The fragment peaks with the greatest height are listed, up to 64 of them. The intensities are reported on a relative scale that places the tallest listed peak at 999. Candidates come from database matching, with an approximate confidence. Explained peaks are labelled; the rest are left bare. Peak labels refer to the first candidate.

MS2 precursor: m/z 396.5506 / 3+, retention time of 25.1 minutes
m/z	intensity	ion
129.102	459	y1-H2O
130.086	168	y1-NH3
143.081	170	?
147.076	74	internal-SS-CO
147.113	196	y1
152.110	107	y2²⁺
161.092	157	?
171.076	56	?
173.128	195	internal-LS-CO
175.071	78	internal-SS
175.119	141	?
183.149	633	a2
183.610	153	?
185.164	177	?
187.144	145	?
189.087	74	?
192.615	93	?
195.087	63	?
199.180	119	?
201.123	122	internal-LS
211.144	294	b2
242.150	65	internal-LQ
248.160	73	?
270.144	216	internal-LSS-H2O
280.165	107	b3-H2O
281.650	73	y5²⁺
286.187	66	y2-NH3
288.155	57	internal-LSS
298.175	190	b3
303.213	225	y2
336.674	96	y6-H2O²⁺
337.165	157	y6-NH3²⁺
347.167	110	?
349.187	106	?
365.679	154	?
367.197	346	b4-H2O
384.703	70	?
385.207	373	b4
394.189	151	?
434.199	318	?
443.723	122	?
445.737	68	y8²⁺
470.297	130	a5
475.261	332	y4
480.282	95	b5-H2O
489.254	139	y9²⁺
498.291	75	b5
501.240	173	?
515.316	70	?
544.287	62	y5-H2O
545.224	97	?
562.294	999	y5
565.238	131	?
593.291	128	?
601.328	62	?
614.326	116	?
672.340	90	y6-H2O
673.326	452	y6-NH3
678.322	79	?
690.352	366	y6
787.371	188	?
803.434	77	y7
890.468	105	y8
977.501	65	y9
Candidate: PLSSLQSGDRK 0.99
Calculated monoisotopic mass: 1186.6306 Da
Error: -0.5 ppm
Cleavages seen: 8 of 10
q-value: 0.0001
Observed mass: 1186.630 Da

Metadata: The sample analysed here came from Marchantia polymorpha. The proteins underwent trypsin digestion. Instrument: Orbitrap Exploris 480; fragmentation: HCD.